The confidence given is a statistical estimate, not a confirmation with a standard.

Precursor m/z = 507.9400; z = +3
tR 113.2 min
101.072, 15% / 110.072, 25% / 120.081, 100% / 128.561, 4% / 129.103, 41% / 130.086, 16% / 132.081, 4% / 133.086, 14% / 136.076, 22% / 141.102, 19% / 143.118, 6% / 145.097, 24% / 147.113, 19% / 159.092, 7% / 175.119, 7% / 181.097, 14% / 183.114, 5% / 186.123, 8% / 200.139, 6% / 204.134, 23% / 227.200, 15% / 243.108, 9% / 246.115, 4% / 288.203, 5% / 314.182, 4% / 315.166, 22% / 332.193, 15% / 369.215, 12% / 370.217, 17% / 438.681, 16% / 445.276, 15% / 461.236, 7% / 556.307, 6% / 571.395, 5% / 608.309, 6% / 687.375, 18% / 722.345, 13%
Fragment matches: 101.072 immonium Q; 120.081 immonium F; 129.103 y1-18; 130.086 y1-17; 147.113 y1; 186.123 b1; 204.134 y2; 243.108 int. NQ; 314.182 y3-18; 315.166 y3-17; 332.193 y3; 445.276 y4; 461.236 b4; 556.307 y5-17; 608.309 b5; 687.375 y6; 722.345 b6
Candidates: {"[+57.0215]-KSSTFNLNQLQGK": 0.80}

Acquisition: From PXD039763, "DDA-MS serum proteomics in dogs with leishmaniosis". The sample material stems from Canis lupus familiaris. Conditions of this sample: material: serum; extract: SCX elution 100 mM NH4HCO3. The protease used was trypsin. Instrument of acquisition: Q Exactive.